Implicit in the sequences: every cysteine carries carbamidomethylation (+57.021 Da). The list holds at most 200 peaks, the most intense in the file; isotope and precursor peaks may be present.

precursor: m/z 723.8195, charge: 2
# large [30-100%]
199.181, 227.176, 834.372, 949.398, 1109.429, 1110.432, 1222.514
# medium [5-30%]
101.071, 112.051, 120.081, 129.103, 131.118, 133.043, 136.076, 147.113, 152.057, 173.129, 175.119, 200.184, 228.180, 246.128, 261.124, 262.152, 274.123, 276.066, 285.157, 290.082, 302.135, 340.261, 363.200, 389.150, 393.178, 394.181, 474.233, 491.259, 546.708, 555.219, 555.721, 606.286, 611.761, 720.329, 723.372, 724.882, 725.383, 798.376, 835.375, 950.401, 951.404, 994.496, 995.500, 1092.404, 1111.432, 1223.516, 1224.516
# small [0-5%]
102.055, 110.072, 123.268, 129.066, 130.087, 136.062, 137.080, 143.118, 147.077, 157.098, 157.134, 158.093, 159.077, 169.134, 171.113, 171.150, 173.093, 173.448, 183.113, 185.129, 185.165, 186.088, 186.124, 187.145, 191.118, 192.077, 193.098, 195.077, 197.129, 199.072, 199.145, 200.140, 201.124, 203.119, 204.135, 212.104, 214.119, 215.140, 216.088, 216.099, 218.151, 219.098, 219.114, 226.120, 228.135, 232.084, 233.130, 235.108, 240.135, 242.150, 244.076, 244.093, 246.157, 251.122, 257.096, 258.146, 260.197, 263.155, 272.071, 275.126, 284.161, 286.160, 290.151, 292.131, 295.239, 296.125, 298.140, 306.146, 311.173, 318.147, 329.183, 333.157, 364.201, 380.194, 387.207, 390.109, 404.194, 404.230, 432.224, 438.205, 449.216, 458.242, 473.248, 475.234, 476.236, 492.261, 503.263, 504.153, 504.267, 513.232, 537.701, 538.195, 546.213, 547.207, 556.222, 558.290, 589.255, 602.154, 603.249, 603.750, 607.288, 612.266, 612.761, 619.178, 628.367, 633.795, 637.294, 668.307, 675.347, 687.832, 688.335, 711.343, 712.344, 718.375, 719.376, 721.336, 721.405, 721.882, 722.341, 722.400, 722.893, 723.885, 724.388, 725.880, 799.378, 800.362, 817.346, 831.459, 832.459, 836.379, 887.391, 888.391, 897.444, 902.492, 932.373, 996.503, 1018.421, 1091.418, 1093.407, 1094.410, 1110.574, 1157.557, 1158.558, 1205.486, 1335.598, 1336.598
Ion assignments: 175.119 = y_1 | 262.152 = y_2 | 711.343 = y_6 | 798.376 = y_7 | 897.444 = y_8 | 994.496 = y_9 | 1157.557 = y_10 | 290.082 = b_2 | 158.093 = y_1-NH3 | 637.294 = y_5-NH3 | 272.071 = b_2-H2O | 102.055 = a_1 | 101.071 = Q immonium | 133.043 = C(cam) immonium | 136.076 = Y immonium | 137.080 = Y immonium 13C | 263.155 = y_2 13C | 712.344 = y_6 13C | 799.378 = y_7 13C | 995.500 = y_9 13C | 996.503 = y_9 13C2 | 1158.558 = y_10 13C
ID: ECYPVSGQTYSR, probability 0.90
Chemical formula: C61H91N17O22S
Calculated monoisotopic mass: 1445.6245 Da
Mass error: -0.1 ppm
Share of listed intensity explained: 11%
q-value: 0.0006
Residues whose order the peaks leave open: E1-C2, G7-Y10

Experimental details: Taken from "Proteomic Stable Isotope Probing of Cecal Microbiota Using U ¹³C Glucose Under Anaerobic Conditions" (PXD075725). The digestion used trypsin. Mass spectrometer: Orbitrap Fusion Lumos. Fragmentation method: HCD.